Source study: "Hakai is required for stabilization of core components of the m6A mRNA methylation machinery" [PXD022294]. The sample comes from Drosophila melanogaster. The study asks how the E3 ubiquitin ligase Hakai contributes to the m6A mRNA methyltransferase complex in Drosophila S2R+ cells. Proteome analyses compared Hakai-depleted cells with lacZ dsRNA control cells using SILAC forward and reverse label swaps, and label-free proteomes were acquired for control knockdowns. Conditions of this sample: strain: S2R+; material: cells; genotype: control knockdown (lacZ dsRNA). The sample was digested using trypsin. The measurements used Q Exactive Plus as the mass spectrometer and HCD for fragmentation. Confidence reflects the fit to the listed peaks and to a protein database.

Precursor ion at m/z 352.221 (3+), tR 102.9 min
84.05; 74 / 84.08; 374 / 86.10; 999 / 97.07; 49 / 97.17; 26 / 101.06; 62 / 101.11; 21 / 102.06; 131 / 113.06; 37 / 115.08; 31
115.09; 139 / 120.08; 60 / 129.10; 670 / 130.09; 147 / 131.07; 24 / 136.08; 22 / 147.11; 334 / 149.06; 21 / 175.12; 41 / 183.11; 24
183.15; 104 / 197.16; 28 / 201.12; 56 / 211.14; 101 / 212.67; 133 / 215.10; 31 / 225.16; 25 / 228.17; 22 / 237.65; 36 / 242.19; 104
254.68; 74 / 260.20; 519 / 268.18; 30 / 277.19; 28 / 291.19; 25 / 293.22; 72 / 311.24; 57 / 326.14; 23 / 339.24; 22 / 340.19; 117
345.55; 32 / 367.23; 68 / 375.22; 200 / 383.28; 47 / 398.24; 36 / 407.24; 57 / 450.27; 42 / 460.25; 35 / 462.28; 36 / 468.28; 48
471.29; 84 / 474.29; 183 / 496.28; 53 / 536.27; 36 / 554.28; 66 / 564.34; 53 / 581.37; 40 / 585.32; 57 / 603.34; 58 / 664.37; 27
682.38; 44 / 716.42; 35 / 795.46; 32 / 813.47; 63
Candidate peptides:
1. LKPLEVDLK | 0.99
Mods: none
Molecular formula: C49H87N11O14
Calculated mass: 1053.6434 Da
Backbone bonds with an ion: 8 of 8
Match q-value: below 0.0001
From protein: Transmembrane emp24 domain-containing protein bai (bai, Q8SXY6)
Protein positions: 131-139
Protein's organism: Drosophila melanogaster
Residues the ladder does not order: none
Peaks accounted for: 147.11 -> y1 | 260.20 -> y2 | 375.22 -> y3 | 474.29 -> y4 | 237.65 -> y4^2 | 603.34 -> y5 | 716.42 -> y6 | 813.47 -> y7 | 407.24 -> y7^2 | 471.29 -> y8^2 | 242.19 -> b2 | 339.24 -> b3 | 581.37 -> b5 | 291.19 -> b5^2 | 795.46 -> b7 | 398.24 -> b7^2 | 129.10 -> y1-H2O | 130.09 -> y1-NH3 | 585.32 -> y5-H2O | 462.28 -> y8-H2O^2 | 225.16 -> b2-NH3 | 564.34 -> b5-NH3 | 311.24 -> a3 | 183.15 -> int. PL-CO | 211.14 -> int. PL | 215.10 -> int. VD | 340.19 -> int. PLE | 468.28 -> int. KPLE | 554.28 -> int. PLEVD | 84.05 -> Imm-E-H2O | 84.08 -> Imm-K-NH3 | 86.10 -> Imm-L/I | 101.11 -> Imm-K | 102.06 -> Imm-E